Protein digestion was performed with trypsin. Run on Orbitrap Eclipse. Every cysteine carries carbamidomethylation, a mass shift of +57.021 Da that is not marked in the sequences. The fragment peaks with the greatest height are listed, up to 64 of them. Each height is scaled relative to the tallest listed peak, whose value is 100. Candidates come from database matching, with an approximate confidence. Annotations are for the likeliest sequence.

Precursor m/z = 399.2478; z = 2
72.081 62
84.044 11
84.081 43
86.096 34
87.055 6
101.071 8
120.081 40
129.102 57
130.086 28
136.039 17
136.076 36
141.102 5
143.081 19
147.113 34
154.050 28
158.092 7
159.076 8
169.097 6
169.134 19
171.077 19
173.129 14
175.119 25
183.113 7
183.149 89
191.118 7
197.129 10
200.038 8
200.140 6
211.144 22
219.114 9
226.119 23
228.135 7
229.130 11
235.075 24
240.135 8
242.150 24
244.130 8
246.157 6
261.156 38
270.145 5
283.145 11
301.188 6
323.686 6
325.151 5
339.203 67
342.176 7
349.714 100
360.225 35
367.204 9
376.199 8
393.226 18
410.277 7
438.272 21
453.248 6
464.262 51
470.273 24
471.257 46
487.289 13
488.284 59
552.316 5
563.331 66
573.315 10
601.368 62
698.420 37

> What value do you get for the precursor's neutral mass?
It comes to 796.481 Da, via (m/z − 1.00728) × 2.

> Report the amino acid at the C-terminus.
Lysine, symbol K.

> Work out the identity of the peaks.
y6^2 at 349.714 | internal PIQ at 339.203 | y5 at 601.368 | immonium V at 72.081 | y4 at 488.284 | y1-H2O at 129.102 | y4-NH3 at 471.257 | immonium K-NH3 at 84.081 | y2 at 261.156 | y6 at 698.420 | y3 at 360.225 | immonium L/I at 86.096 | y1 at 147.113 | y1-NH3 at 130.086 | y4-H2O at 470.273 | b4 at 438.272 | a2 at 169.134 | immonium Q-NH3 at 84.044 | b2 at 197.129 | y2-NH3 at 244.130 | immonium Q at 101.071 | a4 at 410.277 | internal QVN at 342.176 | immonium N at 87.055 | y5^2 at 301.188 | internal PIQVN at 552.316

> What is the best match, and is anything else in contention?
VPIQVNK, firm

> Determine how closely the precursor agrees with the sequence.
Computed m/z 399.2476, giving +0.4 ppm error.

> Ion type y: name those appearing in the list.
y1, y2, y3, y4, y5 and y6.

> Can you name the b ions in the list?
b2 and b4.